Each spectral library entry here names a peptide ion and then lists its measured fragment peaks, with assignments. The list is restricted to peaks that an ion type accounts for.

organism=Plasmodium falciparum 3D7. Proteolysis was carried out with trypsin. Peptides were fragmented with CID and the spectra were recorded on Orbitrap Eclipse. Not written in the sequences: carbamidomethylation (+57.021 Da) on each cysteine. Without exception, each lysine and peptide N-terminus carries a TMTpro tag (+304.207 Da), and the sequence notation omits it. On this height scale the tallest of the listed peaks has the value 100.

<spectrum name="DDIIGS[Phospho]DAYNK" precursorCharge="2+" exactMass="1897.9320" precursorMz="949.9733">
<masses>420.242 451.320 535.269 565.363 620.358 648.353 728.427 733.442 761.437 781.455 782.439 799.464 818.458 887.480 914.490 983.512 1002.506 1040.534 1073.544 1100.484 1138.511 1153.617 1171.522 1236.608 1251.594 1266.701 1334.587 1350.649 1364.684 1381.728 1448.627 1479.709</masses>
<heights>28 24 81 25 4 44 21 5 72 5 5 100 16 26 25 12 72 70 12 26 12 34 5 15 9 45 8 16 19 28 8 17</heights>
<annotation>"b1" "y1" "b2" "y2" "a3" "b3" "y3" "a4" "b4" "y4-H2O" "y4-NH3" "y4" "b5" "b6-H3PO4" "y5" "y6-H3PO4" "b7-H3PO4" "y7-H3PO4" "b8-H3PO4" "b7" "y7" "y8-H3PO4" "b8" "b9-H3PO4" "y8" "y9-H3PO4" "b9" "b10-H3PO4" "y9" "y10-H3PO4" "b10" "y10"</annotation>
</spectrum>
Conf.: secure

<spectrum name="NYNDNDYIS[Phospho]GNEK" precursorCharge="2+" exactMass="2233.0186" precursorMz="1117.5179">
<masses>419.258 451.321 562.353 580.363 582.321 694.406 696.365 751.429 794.366 811.392 820.450 918.427 925.435 933.534 1022.451 1023.437 1040.462 1096.597 1186.501 1194.577 1203.525 1211.624 1299.588 1316.609 1325.667 1385.631 1423.648 1440.692 1442.651 1538.683 1554.736 1556.695 1685.736 1717.800 1783.716</masses>
<heights>8 16 3 7 7 4 8 25 5 69 31 7 11 26 5 17 100 75 3 14 28 8 5 26 45 28 14 7 3 3 8 7 15 8 4</heights>
<annotation>"b1" "y1" "y2-H2O" "y2" "b2" "y3" "b3" "y4" "b4-NH3" "b4" "y5-H3PO4" "y5" "b5" "y6-H3PO4" "b6-H2O" "b6-NH3" "b6" "y7-H3PO4" "b7-NH3" "y7" "b7" "y8-H3PO4" "b8-NH3" "b8" "y9-H3PO4" "b9-H3PO4" "y9" "y10-H3PO4" "b10-H3PO4" "y10" "y11-H3PO4" "b11-H3PO4" "b12-H3PO4" "y12-H3PO4" "b12"</annotation>
</spectrum>
Conf.: secure

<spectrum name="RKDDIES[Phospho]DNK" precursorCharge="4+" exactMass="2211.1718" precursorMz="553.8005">
<masses>336.887 375.230 412.925 451.322 455.939 529.311 562.342 565.365 587.962 680.392 749.414 991.541</masses>
<heights>3 9 1 2 5 100 1 5 1 2 1 2</heights>
<annotation>"b3 3+" "b4 3+" "b5 3+" "y1" "b6 3+" "p-H3PO4 4+" "b4 2+" "y2" "b9 3+" "y3" "y4-H3PO4" "y6-H3PO4"</annotation>
</spectrum>
Conf.: secure